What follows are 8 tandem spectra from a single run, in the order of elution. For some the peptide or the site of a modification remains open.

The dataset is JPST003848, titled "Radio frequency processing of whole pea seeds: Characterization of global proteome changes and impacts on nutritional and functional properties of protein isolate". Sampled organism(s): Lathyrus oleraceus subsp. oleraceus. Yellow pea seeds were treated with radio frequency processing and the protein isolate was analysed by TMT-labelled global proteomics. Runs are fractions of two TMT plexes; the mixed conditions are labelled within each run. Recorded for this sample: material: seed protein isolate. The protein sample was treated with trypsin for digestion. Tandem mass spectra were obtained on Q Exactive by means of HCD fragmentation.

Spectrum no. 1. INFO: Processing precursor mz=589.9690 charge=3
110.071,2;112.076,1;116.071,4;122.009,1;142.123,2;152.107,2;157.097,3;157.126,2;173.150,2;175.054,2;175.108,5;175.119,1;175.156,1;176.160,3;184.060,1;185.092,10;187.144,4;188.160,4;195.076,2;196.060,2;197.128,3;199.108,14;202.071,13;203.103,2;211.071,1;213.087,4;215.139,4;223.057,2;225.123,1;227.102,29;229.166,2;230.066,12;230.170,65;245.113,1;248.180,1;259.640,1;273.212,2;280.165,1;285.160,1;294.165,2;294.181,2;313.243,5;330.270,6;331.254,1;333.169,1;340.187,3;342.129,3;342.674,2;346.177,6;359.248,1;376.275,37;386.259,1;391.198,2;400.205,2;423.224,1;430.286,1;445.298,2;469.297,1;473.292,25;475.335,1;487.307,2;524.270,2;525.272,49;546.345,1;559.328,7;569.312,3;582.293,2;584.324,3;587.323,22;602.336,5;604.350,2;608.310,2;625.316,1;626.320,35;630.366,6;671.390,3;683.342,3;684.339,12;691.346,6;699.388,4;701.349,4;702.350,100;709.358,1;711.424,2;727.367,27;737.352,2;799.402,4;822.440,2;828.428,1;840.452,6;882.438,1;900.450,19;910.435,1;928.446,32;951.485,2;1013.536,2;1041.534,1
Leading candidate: [+229.1629]-EK[+100.0160]DPELTTC[+45.9877]K[+229.1629] - about even
Ion assignments: y1 (376.28), y2 (525.27), y3 (626.32), y4 (727.37), y5 (840.45), b2 (587.32), b2++ (294.17), b3 (702.35), b4 (799.40), b4++ (400.21), b5 (928.45), b6 (1041.53), y1-NH3 (359.25), y3-H2O (608.31), y4-H2O (709.36), y5-H2O (822.44), y6-H2O (951.49), b2-H2O (569.31), b2-H2O++ (285.16), b3-H2O (684.34), b3-H2O++ (342.67), b4-H2O++ (391.20), b5-H2O (910.44), a2 (559.33), a5 (900.45), a6 (1013.54), int TT-CO (175.11), int DP-CO (185.09), int LT-CO (187.14), int LT-H2O (197.13), int PE-CO (199.11), int TT (203.10), int DP (213.09), int LT (215.14), int PE (227.10), int PEL (340.19), int DPE (342.13), tag ion (230.17)

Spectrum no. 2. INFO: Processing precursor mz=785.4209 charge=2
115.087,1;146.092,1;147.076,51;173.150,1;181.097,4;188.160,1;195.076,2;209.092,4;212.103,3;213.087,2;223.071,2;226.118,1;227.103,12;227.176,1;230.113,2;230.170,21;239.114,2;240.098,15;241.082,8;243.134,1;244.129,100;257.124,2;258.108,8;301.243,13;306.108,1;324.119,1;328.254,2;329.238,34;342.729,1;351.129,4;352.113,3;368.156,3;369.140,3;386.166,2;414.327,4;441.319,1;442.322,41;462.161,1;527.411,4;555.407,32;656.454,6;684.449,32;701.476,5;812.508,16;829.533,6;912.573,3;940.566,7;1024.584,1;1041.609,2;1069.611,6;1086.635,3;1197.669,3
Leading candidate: (tmt)-VLLEQQEQEPQ - almost certain
Ion assignments: y1 (147.08), y2 (244.13), b1 (329.24), b2 (442.32), b3 (555.41), b4 (684.45), b5 (812.51), b6 (940.57), b7 (1069.61), b8 (1197.67), y2-H2O (226.12), y2-NH3 (227.10), a1 (301.24), a2 (414.33), a3 (527.41), a4 (656.45), a6 (912.57), a7 (1041.61), int LL (227.18), int EQ-CO (230.11), int EQ-H2O (240.10), int LE (243.13), int QQ (257.12), int EQ (258.11), int EQQ-H2O (368.16), int EQQ (386.17), tag ion (230.17)

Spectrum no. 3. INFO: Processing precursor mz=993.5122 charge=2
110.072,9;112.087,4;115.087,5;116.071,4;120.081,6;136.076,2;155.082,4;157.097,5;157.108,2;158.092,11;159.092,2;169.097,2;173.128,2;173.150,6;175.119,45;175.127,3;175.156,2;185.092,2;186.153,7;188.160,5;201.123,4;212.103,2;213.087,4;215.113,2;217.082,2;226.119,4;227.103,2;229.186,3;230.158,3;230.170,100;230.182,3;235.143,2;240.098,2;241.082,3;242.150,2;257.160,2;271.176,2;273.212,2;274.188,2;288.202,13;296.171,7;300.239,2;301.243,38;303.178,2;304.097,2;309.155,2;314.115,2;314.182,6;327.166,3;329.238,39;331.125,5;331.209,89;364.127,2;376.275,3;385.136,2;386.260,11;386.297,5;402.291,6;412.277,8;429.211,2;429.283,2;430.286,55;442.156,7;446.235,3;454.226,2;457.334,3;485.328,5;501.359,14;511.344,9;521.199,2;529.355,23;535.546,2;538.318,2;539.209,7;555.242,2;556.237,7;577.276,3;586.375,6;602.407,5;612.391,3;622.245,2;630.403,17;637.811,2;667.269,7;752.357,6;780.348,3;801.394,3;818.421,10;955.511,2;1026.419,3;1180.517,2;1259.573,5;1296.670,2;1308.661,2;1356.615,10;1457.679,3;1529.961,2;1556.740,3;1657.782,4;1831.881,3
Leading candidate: (tmt)-VTVTPGATD(-h2o)DQIMDGVR - less likely; else (tmt)-VTVTPGATDD(-h2o)QIMDGVR - less likely; else (tmt)-VTVTPGAT(-h2o)DDQIMDGVR - less likely
Ion assignments (first sequence): y1 (175.12), y2 (274.19), y3 (331.21), y4 (446.24), y5 (577.28), y7 (818.42), y12 (1259.57), y13 (1356.62), y14 (1457.68), y15 (1556.74), y16 (1657.78), b1 (329.24), b2 (430.29), b3 (529.36), b4 (630.40), b11 (1296.67), y1-H2O (157.11), y1-NH3 (158.09), y2-NH3 (257.16), y3-NH3 (314.18), y4-NH3 (429.21), y7-NH3 (801.39), b2-H2O (412.28), b3-H2O (511.34), b4-H2O (612.39), a1 (301.24), a2 (402.29), a3 (501.36), a4 (602.41), int PG (155.08), int GV (157.10), int TV-CO (173.13), int TV (201.12), int PGA (226.12), int QI (242.15), int MDG (304.10), int TPGA (327.17), int ATD(-h2o)D (385.14), int TD(-h2o)DQ (442.16), int PGATD(-h2o)D (539.21), immonium R-NH3 (112.09), tag ion (230.17)

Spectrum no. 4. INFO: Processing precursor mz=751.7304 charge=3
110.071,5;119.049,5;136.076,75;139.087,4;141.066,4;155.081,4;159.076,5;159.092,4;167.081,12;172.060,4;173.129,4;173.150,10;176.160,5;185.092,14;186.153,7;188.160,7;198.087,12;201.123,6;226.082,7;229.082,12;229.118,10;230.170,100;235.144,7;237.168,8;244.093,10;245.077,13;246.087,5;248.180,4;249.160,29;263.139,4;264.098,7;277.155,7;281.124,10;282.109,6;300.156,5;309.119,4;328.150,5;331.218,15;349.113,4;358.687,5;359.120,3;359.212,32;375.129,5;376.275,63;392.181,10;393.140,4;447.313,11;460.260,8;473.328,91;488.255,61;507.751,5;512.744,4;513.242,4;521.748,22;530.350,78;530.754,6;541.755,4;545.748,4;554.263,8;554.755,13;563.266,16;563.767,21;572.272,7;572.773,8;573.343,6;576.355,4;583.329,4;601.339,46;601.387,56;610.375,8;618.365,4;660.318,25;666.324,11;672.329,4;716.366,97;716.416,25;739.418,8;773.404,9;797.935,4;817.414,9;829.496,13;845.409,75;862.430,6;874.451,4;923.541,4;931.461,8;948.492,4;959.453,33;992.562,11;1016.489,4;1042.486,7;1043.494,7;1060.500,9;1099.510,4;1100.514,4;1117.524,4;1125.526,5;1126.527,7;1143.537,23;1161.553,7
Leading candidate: (tmt)-EEIDENTTVYIDAGPK(tmt) isolated at M+1 - almost certain
Ion assignments: y1 (376.28), y2 (473.33), y2++ (237.17), y3 (530.35), y4 (601.39), y5 (716.42), y6 (829.50), y7 (992.56), b1 (359.21), b2 (488.26), b3 (601.34), b4 (716.37), b5 (845.41), b6 (959.45), b7 (1060.50), b8 (1161.55), y13-H2O++ (817.41), y14-NH3++ (874.45), b3-H2O (583.33), b7-H2O (1042.49), b8-H2O (1143.54), a1 (331.22), a2 (460.26), a3 (573.34), a6 (931.46), int GP (155.08), int TV-CO (173.13), int TV (201.12), int EN-H2O (226.08), int ID (229.12), int VY-CO (235.14), int EN (244.09), int DE (245.08), int YI-CO (249.16), int VY (263.14), int YI (277.16), int IDA (300.16), int DEN (359.12), int YID (392.18), immonium Y (136.08), tag ion (230.17), b7-H2O 13C (1043.49)

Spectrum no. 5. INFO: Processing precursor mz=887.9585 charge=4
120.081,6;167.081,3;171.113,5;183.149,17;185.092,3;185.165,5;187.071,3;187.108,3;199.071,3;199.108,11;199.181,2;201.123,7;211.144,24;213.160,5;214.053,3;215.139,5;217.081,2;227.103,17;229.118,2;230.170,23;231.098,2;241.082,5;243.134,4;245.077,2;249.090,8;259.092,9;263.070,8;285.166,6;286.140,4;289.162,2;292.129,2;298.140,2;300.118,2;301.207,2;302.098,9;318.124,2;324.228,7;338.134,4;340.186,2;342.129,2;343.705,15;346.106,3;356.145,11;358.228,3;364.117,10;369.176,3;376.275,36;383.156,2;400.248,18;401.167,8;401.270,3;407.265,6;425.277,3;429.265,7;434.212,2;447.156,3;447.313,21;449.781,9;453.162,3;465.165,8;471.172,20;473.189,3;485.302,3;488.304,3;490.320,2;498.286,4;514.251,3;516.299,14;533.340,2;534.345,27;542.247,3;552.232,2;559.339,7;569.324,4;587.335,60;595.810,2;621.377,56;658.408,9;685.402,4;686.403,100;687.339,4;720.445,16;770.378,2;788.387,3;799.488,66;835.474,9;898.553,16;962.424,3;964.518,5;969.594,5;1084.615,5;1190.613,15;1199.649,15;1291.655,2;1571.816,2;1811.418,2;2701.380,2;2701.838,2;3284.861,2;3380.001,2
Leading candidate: (tmt)-AGASAVLVADDIEEPLITM(ox)DTPEEDVSSAK(tmt) isolated at M+1 - more likely than not; else (tmt)-AGASAVLVADDIEEP(ox)LITMDTPEEDVSSAK(tmt) isolated at M+1 - less likely
Ion assignments (first sequence): y1 (376.28), y2 (447.31), y3 (534.35), y4 (621.38), y5 (720.45), y6 (835.47), y7 (964.52), y9 (1190.61), y9++ (595.81), y10 (1291.66), b1 (301.21), b2 (358.23), b3 (429.27), b4 (516.30), b5 (587.34), b6 (686.40), b7 (799.49), b8 (898.55), b9 (969.59), b10 (1084.62), b11 (1199.65), b4-H2O (498.29), b5-H2O (569.32), a3 (401.27), a4 (488.30), a5 (559.34), a6 (658.41), int AV (171.11), int PL-CO (183.15), int VL-CO (185.17), int AD (187.07), int VS (187.11), int DT-H2O (199.07), int TP (199.11), int DI-CO (201.12), int PL (211.14), int VL (213.16), int IT (215.14), int DT (217.08), int EP (227.10), int DI (229.12), int EE-CO (231.10), int EE-H2O (241.08), int IE (243.13), int ED (245.08), int TM(ox) (249.09), int EE (259.09), int M(ox)D (263.07), int VAD (286.14), int ADD (302.10), int PLI (324.23), int EEP-H2O (338.13), int EPL (340.19), int TM(ox)D-H2O (346.11), int EEP (356.15), int TM(ox)D (364.12), int VADD (401.17), int PLIT (425.28), int TM(ox)DT (465.17), int PEED (471.17), int DDIE (473.19), int PLITM(ox)D (687.34), tag ion (230.17)

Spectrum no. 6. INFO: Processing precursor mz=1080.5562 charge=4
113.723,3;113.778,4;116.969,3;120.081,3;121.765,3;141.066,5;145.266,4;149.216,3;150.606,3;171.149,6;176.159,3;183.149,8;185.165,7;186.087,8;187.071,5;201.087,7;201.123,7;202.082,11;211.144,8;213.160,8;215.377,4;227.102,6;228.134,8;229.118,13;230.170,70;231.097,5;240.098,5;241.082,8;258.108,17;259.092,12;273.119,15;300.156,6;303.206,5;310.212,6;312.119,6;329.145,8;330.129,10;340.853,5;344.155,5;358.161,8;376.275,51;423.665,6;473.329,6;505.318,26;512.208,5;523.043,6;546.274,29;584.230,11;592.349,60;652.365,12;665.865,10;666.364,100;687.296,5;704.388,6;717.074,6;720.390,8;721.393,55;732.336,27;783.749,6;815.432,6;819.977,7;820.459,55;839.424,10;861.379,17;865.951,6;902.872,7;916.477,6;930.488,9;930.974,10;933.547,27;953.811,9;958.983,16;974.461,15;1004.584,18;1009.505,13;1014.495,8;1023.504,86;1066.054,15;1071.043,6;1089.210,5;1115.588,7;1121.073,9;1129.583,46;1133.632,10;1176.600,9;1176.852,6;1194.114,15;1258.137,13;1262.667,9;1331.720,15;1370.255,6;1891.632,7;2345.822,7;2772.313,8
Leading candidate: (tmt)-SNDADEIK(tmt)PSNTEGELVQEASNAVVEEAIVESEK(tmt) isolated at M+1 - more likely than not; else (tmt)-SNDADEIK(tmt)PSNTEGELVQEASN(deam)AVVEEAIVESEK(tmt) - less likely
Ion assignments (first sequence): y1 (376.28), y2 (505.32), y3 (592.35), y4 (721.39), y5 (820.46), y6 (933.55), y7 (1004.58), y8 (1133.63), y9 (1262.67), y27+++ (1115.59), b3 (546.27), b5 (732.34), b6 (861.38), b7 (974.46), b8 (1331.72), b8++ (666.36), b11++ (815.43), b12++ (865.95), b14++ (958.98), b15++ (1023.50), b17++ (1129.58), b19++ (1258.14), b15-H2O++ (1014.50), b16-H2O++ (1071.04), b17-NH3++ (1121.07), int LV-CO (185.17), int NA (186.09), int DA (187.07), int EA (201.09), int VE-CO (201.12), int SN (202.08), int LV (213.16), int VQ (228.13), int VE (229.12), int TE (231.10), int QE-H2O (240.10), int EE-H2O (241.08), int QE (258.11), int EE (259.09), int ASN (273.12), int GEL (300.16), int EEA-H2O (312.12), int QEA (329.15), int EEA (330.13), int ASNA (344.16), int DEI (358.16), tag ion (230.17)

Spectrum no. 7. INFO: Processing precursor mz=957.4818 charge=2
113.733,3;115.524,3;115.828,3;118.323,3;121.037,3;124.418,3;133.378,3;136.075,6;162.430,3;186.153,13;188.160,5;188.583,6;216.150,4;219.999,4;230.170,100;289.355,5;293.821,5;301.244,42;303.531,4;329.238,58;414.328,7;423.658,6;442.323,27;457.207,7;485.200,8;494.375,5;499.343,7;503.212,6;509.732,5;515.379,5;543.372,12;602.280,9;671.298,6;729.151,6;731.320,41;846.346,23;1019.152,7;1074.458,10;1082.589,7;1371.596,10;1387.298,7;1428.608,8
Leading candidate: (tmt)-VLTPAEIDDYLGEVE plus a sodium ion in place of a proton (+21.982 Da), site not determined - about even
Ion assignments: y6 (731.32), y7 (846.35), y9 (1074.46), y12 (1371.60), b1 (329.24), b2 (442.32), b3 (543.37), a1 (301.24), a2 (414.33), a3 (515.38), int YLGE(na) (485.20), immonium Y (136.08), tag ion (230.17)

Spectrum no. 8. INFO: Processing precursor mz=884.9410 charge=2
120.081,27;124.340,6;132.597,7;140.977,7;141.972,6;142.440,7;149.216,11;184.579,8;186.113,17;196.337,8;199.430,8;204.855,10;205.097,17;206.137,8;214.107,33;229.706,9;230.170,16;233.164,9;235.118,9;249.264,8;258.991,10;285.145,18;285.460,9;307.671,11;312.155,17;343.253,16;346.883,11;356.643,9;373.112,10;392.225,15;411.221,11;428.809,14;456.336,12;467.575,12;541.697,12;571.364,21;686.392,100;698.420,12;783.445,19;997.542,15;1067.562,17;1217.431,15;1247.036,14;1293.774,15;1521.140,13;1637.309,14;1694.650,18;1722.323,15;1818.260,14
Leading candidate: [+229.1629]-LLDDPVDSIIFGC[+45.9877]S - about even
Ion assignments: b1 (343.25), b2 (456.34), b3 (571.36), b4 (686.39), b5 (783.45), b7 (997.54), int DPV (312.16), immonium F (120.08), tag ion (230.17)